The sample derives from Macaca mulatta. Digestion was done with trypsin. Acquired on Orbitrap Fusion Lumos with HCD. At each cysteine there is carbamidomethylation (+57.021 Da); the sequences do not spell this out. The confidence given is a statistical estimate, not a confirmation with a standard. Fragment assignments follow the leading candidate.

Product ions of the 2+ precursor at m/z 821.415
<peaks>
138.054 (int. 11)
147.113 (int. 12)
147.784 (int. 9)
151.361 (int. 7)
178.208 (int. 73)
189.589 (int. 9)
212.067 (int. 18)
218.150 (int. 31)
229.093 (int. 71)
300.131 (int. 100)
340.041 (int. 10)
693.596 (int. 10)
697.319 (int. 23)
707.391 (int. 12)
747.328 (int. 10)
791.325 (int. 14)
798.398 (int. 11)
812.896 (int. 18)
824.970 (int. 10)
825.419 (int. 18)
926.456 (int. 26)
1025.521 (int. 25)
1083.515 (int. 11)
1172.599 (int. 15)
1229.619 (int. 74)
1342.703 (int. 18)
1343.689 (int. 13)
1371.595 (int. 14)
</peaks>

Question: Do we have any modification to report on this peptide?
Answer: No, nothing to report.

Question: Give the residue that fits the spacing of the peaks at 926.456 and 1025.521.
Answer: Spacing 99.065 -> valine (V), residue mass 99.068.

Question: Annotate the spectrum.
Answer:
- 147.113: y1 +K
- 218.150: y2 +A
- 697.319: y6
- 825.419: y7 +K
- 926.456: y8 +T
- 1025.521: y9 +V
- 1172.599: y10 +F
- 1229.619: y11 +G
- 1342.703: y12 +L
- 229.093: b2 +NN
- 300.131: b3 +A
- 212.067: b2-NH3
- 812.896: prec-NH3++

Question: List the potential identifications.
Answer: NNALGFVTKSYNDAK [99%]

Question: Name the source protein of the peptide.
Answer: Apolipoprotein B-100 (APOB, F7CEU1), residues 3209 to 3223 (shared; other genes: 1).

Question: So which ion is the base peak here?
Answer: m/z: 300.131 | Ion: b3 | Description: the first 3 residues (NNA), charge 1+

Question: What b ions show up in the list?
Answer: b2 and b3.

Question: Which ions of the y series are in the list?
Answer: y1, y2, y6, y7, y8, y9, y10, y11 and y12.